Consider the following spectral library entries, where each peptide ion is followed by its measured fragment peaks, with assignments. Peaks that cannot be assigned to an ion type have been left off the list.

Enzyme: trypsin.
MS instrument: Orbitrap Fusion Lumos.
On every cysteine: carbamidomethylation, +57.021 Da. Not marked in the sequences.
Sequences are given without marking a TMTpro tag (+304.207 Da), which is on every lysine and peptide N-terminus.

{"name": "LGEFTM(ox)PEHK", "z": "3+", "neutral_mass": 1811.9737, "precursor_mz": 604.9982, "MZ": [294.693,305.214,350.208,390.303,407.740,418.299,451.320,583.666,588.379,717.420,751.433,814.472,834.468,852.468,935.512,999.509], "h": [32,44,7,10,22,26,100,19,29,6,16,32,20,20,11,6], "ion": ["y2²⁺","cleaved tag","y3-H2O²⁺","a1","y4²⁺","b1","y1","p-CH4SO³⁺","y2","y3","b4","y4","b5-H2O","b5","b6-CH4SO","b6"]}
Certainty: 0.99

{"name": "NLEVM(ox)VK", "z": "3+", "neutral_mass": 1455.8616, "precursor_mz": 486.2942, "MZ": [219.116,247.111,305.214,317.216,349.213,391.262,419.257,451.319,464.961,504.346,532.340,550.388,633.382,633.426,644.357,661.383,697.423,742.440,760.451,796.491,843.486,907.484], "h": [7,6,9,9,7,1,42,76,5,9,47,49,6,8,2,100,11,5,32,2,3,4], "ion": ["int VM(ox)-CO","int VM(ox)","cleaved tag","y3-CH4SO²⁺","y3²⁺","a1","b1","y1","p-CH4SO³⁺","a2","b2","y2","a3","y3-CH4SO","b3-NH3","b3","y3","b4-H2O","b4","y4","b5-CH4SO","b5"]}
Certainty: 0.99

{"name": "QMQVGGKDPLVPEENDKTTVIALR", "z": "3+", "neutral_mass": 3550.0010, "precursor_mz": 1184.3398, "MZ": [157.097,359.237,433.270,564.313,603.399,669.398,692.370,717.922,726.907,791.443,831.979,848.454,881.515,882.012,895.500,1050.105,1178.669,1205.796,1452.810,1789.992,2099.211], "h": [8,10,18,20,23,21,24,9,100,20,33,12,28,39,73,36,13,15,17,62,27], "ion": ["int VG","y3","b1","b2","y8²⁺","b7²⁺","b3","y10²⁺","b8²⁺","b4","b10²⁺","b5","b11²⁺","b11²⁺ 13C","y13²⁺","y16²⁺","p-NH3³⁺","y8","b8","y13","y16"]}
Certainty: 0.99

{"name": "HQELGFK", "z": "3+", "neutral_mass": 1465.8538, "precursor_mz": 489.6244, "MZ": [221.639,285.669,305.214,350.190,414.277,442.273,451.320,570.327,598.387,655.416,699.370,768.491], "h": [11,69,30,89,24,99,100,8,19,81,16,16], "ion": ["b1²⁺","b2²⁺","cleaved tag","b3²⁺","a1","b1","y1","b2","y2","y3","b3","y4"]}
Certainty: 0.99

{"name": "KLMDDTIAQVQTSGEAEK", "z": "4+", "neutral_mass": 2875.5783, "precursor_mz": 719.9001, "MZ": [200.102,201.086,228.133,230.114,274.103,305.214,425.803,451.319,491.323,548.836,562.352,568.299,580.361,606.349,647.868,651.399,656.873,704.411,713.415,748.934,812.963,837.463,862.497,906.483,924.493,926.521,927.025,1025.539,1136.578,1153.607,1425.815,1496.856], "h": [7,4,6,3,3,4,4,56,6,12,5,3,43,38,23,43,100,12,75,87,94,24,24,3,17,5,6,12,2,4,2,3], "ion": ["int AQ","int EA","int QV","int QT","int SGE","cleaved tag","b2²⁺","y1","b3²⁺","b4²⁺","y2-H2O","y8-H2O²⁺","y2","b5²⁺","b6-H2O²⁺","y3","b6²⁺","b7-H2O²⁺","b7²⁺","b8²⁺","b9²⁺","y5","b10²⁺","y6-H2O","y6","b11²⁺","b11²⁺ 13C","y7","y8-NH3","y8","b7","b8"]}
Certainty: 0.99

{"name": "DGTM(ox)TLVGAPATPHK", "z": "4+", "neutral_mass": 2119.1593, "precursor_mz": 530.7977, "MZ": [169.097,226.119,235.119,252.134,270.144,294.693,297.156,343.219,384.738,393.744,451.320,468.783,477.261,477.787,541.816,560.299,578.309,588.378,591.351,647.892,661.345,685.430,698.413,707.335,725.345,762.394,786.477,798.399,808.382,826.392,857.510,911.486,939.476,954.564], "h": [14,6,8,13,25,45,6,77,14,13,49,13,15,46,34,53,62,30,39,6,6,100,3,4,33,5,6,4,31,35,4,3,4,7], "ion": ["int AP","int GAP","int PH","int PAT-H2O","int PAT","y2²⁺","int GAPA","y3²⁺","y4-H2O²⁺","y4²⁺","y1","y6-H2O²⁺","b2","y6²⁺","y8²⁺","b3-H2O","b3","y2","y9²⁺","y10²⁺","b4-CH4SO","y3","y11²⁺","b4-H2O","b4","b5-CH4SO","y4","a5","b5-H2O","b5","y5","a6","b6","y6"]}
Certainty: 0.99